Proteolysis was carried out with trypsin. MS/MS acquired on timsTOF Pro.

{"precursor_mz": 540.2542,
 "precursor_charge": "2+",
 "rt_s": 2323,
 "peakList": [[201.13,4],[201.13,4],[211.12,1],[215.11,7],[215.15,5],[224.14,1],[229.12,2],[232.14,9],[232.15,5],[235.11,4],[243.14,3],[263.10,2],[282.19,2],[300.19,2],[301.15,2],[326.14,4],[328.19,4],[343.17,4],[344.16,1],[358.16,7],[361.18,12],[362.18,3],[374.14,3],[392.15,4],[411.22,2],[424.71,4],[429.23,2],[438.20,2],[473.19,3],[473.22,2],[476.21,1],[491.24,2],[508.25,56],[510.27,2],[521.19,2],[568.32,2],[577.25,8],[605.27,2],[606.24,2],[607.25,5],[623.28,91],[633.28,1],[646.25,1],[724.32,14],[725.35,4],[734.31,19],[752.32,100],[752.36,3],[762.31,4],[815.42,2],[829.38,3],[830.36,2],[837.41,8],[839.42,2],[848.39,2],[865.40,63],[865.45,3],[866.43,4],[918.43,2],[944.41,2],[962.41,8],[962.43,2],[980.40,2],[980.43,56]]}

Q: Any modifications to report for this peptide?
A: None to report.

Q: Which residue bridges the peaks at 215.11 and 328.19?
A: The match is leucine or isoleucine (L/I): gap 113.08, residue mass 113.08.

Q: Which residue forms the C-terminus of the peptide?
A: Arginine, written R.

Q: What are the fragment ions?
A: b2 215.11, int DL 229.12, y2 232.14, int DF 263.10, a3 300.19, b3 328.19, y3-H2O 343.17, y3-NH3 344.16, y3 361.18, int EDF-H2O 374.14, int EDF 392.15, int DLED 473.19, y4 508.25, int EDFE 521.19, y5-H2O 605.27, y5-NH3 606.24, y5 623.28, y6-H2O 734.31, y6 752.32, b7-H2O 830.36, y7 865.40, y8-H2O 962.41, y8 980.43

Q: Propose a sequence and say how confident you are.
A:
  VDLEDFEGR - 0.99

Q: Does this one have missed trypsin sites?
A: There are none.

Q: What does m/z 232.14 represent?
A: For m/z 232.14, the assignment is y2: the last 2 residues (GR), charge 1+.

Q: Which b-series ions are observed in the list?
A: b2 and b3.

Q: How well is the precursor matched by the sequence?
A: Using the theoretical m/z of 540.2538, one obtains an error of +0.7 ppm.